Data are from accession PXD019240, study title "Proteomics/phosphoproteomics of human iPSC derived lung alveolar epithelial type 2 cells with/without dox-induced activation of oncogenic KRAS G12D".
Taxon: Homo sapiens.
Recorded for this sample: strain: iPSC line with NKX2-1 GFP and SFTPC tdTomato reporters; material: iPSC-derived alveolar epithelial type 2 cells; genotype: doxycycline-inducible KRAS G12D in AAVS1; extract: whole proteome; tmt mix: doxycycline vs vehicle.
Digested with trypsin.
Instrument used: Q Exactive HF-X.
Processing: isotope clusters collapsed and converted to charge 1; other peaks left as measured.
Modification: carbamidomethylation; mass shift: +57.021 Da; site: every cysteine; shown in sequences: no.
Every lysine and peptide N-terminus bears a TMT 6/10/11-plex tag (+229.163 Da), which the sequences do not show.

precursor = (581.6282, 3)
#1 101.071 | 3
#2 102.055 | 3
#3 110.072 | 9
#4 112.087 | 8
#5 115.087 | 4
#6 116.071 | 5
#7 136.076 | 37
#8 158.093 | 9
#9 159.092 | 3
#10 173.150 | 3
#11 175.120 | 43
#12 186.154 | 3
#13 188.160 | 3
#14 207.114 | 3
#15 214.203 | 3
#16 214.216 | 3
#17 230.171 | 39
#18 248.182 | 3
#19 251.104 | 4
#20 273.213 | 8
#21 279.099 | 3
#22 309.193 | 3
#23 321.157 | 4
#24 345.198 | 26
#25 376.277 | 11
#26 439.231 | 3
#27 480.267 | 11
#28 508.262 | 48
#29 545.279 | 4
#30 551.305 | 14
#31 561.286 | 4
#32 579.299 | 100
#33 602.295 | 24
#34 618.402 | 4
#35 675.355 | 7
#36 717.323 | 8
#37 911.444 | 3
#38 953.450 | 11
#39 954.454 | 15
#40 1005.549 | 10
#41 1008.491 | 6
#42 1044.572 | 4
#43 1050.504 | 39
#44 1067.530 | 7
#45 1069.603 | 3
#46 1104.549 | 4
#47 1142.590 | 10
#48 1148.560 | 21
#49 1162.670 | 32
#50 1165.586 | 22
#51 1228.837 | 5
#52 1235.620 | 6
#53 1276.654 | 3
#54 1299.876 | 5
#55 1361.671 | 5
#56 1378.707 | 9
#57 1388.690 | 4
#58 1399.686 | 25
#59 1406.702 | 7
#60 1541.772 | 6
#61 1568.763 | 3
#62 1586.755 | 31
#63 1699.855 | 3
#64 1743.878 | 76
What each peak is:
immonium R-NH3 112.087
immonium Y 136.076
y1-NH3 158.093
y1 175.120
cleaved tag 230.171
internal DY-CO 251.104
internal DY 279.099
y2-NH3 321.157
b1 345.198
y3 439.231
a2 480.267
b2 508.262
a3 551.305
b3-H2O 561.286
b3 579.299
y4 602.295
y5 717.323
y7-NH3 953.450
y8-NH3 1050.504
y8 1067.530
y10 1235.620
b11 1568.763
Top candidate: DYAPPPRDYTYR 99%
Monoisotopic mass: 1741.8627 Da; Error: +0.1 ppm; Intensity explained: 53%; Backbone bonds with an ion: 8 of 11; Observed mass: 1741.863 Da; Order not shown by the fragments: P5-R7, T10-Y11